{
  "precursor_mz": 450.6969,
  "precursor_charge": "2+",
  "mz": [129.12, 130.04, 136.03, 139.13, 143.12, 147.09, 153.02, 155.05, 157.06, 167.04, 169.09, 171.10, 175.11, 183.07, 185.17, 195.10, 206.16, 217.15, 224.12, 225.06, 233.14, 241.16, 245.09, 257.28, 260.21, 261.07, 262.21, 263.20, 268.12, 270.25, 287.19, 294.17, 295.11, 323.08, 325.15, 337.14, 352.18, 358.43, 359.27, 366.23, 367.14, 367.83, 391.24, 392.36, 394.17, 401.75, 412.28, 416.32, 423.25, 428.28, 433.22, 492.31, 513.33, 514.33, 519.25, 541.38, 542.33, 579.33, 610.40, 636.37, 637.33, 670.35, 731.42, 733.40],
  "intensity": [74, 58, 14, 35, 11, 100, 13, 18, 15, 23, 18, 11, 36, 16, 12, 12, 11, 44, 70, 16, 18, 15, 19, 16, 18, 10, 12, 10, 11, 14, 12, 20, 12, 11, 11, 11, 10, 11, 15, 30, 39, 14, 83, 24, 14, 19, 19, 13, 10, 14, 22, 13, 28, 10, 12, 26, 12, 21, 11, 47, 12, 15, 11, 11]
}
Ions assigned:
147.09  y1 +K
294.17  y2 +F
391.24  y3 +P
492.31  y4 +T
579.33  y5 +S
636.37  y6 +G
733.40  y7 +P
367.14  y7++
129.12  y1-H2O
167.04  b2-H3PO4
224.12  b3-H3PO4
412.28  b5-H3PO4
401.75  prec-H3PO4++
392.36  y3 isotope
637.33  y6 isotope
First choice: S[Phospho]PGSTPFK
Assignment confidence: 99%
Elemental formula: C37H58N9O15P | Calculated mass: 899.3790 Da | Share of listed intensity explained: 41% | Protein: LIM and calponin homology domains-containing protein 1 (Limch1, Q3UH68) | Residues: 757-764 | Organism: Mus musculus | Order taken from the database: none

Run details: Organism of origin: Mus musculus. Instrument = Orbitrap Fusion Lumos. MS2 resolution: low (0.5 m/z tolerance).